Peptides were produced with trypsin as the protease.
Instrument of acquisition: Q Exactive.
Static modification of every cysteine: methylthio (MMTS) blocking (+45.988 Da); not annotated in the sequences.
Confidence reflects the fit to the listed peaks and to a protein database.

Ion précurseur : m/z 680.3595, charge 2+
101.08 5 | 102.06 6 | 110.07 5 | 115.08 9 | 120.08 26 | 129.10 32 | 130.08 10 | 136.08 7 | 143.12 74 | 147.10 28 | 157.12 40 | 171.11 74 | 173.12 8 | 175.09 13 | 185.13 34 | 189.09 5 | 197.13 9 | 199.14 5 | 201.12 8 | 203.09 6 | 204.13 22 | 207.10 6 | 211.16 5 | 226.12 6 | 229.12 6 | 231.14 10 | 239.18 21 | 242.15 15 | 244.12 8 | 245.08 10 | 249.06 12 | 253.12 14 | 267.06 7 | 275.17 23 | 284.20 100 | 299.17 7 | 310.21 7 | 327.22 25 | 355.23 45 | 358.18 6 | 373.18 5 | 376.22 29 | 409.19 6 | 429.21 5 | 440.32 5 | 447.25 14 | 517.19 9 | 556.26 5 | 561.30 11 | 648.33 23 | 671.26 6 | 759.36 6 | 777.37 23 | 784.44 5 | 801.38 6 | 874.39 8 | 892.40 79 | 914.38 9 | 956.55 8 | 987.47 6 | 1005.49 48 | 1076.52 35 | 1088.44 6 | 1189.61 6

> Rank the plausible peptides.
GILAIDESNATAGK
Estimated confidence: 99%

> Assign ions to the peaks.
  204.13 y2
  275.17 y3
  376.22 y4
  447.25 y5
  561.30 y6
  648.33 y7
  777.37 y8
  892.40 y9
  1005.49 y10
  1076.52 y11
  1189.61 y12
  171.11 b2
  284.20 b3
  355.23 b4
  759.36 y8-18
  874.39 y9-18
  987.47 y10-18
  143.12 a2
  185.13 internal LA
  102.06 imm E

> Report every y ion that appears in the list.
y2, y3, y4, y5, y6, y7, y8, y9, y10, y11 and y12.

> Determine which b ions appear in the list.
b2, b3 and b4.

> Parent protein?
Fructose-bisphosphate aldolase (KY290_024095, A0ABQ7UPQ8), residues 65 to 78 (other genes whose proteins hold it: 1).

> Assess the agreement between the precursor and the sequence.
Calc. m/z 680.3594, error +0.2 ppm.